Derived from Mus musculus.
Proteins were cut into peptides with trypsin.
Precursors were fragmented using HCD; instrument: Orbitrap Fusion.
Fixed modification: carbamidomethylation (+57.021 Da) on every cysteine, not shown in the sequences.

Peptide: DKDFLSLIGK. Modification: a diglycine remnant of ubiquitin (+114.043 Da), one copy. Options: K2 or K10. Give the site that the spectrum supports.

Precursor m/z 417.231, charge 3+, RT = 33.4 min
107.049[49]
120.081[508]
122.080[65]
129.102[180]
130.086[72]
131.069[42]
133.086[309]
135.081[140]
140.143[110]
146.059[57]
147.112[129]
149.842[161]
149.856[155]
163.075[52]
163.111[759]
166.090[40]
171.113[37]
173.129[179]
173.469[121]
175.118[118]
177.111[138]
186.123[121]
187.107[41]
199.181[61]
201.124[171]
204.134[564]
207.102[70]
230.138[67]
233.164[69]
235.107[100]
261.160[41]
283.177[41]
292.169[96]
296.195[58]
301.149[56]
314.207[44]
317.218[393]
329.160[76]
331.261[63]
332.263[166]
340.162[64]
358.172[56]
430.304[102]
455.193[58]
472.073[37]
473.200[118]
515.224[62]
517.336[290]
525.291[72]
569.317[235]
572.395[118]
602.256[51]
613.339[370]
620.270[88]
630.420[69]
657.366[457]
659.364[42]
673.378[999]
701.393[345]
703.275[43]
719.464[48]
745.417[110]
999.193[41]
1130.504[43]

The site of modification is K2; the peptide is DK(+114.04)DFLSLIGK. There is a fit between y2 at 204.134, y3 at 317.218 and y5 at 517.336 and K2, and none between y2 at 204.134, y3 at 317.218 and y5 at 517.336 and K10.

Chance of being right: 0.99
Ion assignments:
imm F 120.081
y1-H2O 129.102
y1-NH3 130.086
y1 147.112
y2-H2O 186.123
y2-NH3 187.107
y2 204.134
internal-LSL-H2O 296.195
internal-LSL 314.207
y3 317.218
b2-H2O 340.162
b2 358.172
y4 430.304
b3-H2O 455.193
b3 473.200
y5 517.336
b4-H2O 602.256
b4 620.270
y6 630.420